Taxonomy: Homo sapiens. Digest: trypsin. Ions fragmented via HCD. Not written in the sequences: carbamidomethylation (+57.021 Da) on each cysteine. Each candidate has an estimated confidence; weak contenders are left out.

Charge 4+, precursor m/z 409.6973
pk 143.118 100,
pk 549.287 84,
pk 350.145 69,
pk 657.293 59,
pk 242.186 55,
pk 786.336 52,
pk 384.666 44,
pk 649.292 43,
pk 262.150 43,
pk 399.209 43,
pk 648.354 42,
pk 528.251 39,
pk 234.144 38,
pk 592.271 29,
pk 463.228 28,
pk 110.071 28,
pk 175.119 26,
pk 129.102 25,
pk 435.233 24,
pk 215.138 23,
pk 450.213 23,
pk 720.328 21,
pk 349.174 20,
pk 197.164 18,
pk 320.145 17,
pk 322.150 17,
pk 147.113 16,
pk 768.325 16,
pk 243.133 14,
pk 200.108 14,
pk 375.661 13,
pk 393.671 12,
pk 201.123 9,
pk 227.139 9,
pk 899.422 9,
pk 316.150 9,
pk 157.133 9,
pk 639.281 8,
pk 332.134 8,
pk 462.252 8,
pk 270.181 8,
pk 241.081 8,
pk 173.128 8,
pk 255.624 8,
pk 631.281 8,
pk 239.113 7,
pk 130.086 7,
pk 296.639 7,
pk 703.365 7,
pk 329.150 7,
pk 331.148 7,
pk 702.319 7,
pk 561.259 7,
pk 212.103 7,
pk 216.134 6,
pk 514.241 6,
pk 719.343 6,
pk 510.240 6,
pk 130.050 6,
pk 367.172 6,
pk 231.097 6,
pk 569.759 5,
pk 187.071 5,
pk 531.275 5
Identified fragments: 175.119 = y1 +R | 262.150 = y2 +S | 399.209 = y3 +H | 200.108 = y3^2 | 528.251 = y4 +E | 657.293 = y5 +Q(+0.98) | 329.150 = y5^2 | 786.336 = y6 +E | 393.671 = y6^2 | 899.422 = y7 +L | 450.213 = y7^2 | 514.241 = y9^2 +GA | 367.172 = b3 +QTH | 510.240 = y4-H2O | 255.624 = y4-H2O^2 | 639.281 = y5-H2O | 320.145 = y5-H2O^2 | 768.325 = y6-H2O | 384.666 = y6-H2O^2 | 569.759 = y10-H2O^2 | 212.103 = b2-H2O | 350.145 = b3-NH3 | 463.228 = b4-NH3 | 592.271 = b5-NH3 | 296.639 = b5-NH3^2 | 649.292 = b6-NH3 | 719.343 = b7-H2O | 720.328 = b7-NH3 | 187.071 = internal EG | 215.138 = internal LE-CO | 239.113 = internal TH | 243.133 = internal LE | 110.071 = imm H
Plausible peptides:
1. QTHLEGALEQ(+0.98)EHSR (prob. 99%)
Mods: deamidation on Q10
Mass error: -2.9 ppm
Protein's organism: Homo sapiens
Measured neutral mass: 1634.760 Da
Order taken from the database: Q1-H3, L4-E5, G6-A7